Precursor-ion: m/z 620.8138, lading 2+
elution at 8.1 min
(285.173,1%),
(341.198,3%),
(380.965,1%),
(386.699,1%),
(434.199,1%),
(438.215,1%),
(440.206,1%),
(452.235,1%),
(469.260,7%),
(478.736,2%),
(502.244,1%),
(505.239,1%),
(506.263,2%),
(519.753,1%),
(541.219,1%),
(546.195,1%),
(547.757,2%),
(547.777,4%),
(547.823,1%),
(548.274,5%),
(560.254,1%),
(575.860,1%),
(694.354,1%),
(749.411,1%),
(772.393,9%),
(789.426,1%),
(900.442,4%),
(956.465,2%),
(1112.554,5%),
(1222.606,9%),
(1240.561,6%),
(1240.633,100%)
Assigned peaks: parent = 1240.633; b(7) = 772.393; y(4) = 469.260; y(9)-NH3^2+ = 548.274; y(9) = 1112.554; y(9)-H2O^2+ = 547.777; b(8) = 900.442; y(3) = 341.198; y(8)^2+ = 478.736; b(10)^2+ = 547.757; y(8) = 956.465; b(7)^2+ = 386.699; b(3) = 285.173; y(4)-NH3 = 452.235
Assignment: AGRPQFDQHGK
Estimated confidence: confident
Modified residues: none | Precursor error: +1.8 ppm | Cleavages seen: 5 of 10 | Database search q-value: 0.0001

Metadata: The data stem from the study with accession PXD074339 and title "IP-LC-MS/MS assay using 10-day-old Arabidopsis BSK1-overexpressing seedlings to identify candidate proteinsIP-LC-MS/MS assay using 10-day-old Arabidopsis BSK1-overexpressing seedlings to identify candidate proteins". Species sampled: Arabidopsis thaliana. Sample details: material: seedlings; time: 10 days; extract: anti-GFP immunoprecipitation. Enzyme used for proteolysis: trypsin. Instrument used: timsTOF Pro. Fragmentation used: CID.